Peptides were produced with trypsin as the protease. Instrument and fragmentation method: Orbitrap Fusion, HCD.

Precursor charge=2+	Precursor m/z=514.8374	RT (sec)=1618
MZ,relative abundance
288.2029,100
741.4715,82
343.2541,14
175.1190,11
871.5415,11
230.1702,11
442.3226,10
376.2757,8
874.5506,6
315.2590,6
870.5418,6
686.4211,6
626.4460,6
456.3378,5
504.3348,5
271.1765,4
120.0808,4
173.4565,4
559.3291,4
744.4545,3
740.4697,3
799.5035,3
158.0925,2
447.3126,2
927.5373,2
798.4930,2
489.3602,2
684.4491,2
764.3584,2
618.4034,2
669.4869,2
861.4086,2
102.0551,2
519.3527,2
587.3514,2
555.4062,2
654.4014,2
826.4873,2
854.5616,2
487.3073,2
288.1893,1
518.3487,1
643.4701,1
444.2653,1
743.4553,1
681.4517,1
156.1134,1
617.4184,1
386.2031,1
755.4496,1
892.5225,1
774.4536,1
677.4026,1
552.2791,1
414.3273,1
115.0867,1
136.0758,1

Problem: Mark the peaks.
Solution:
175.1190,y1+
288.2029,y2+
587.3514,y5+
686.4211,y6+
343.2541,b1+
442.3226,b2+
626.4460,b4+
741.4715,b5+
854.5616,b6+
158.0925,y1-NH3+
271.1765,y2-NH3+
386.2031,y3-NH3+
315.2590,a1+
414.3273,a2+
230.1702,tag ion

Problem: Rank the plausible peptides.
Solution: {"[TMT6plex]-IVALDLR": "85%", "none of these": "15%"}

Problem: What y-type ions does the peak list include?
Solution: y1, y2, y5 and y6.

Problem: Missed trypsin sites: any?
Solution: Missed cleavages: none.

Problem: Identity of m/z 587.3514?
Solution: That's y5+ at m/z 587.3514, in other words the last 5 residues (ALDLR), charge 1+.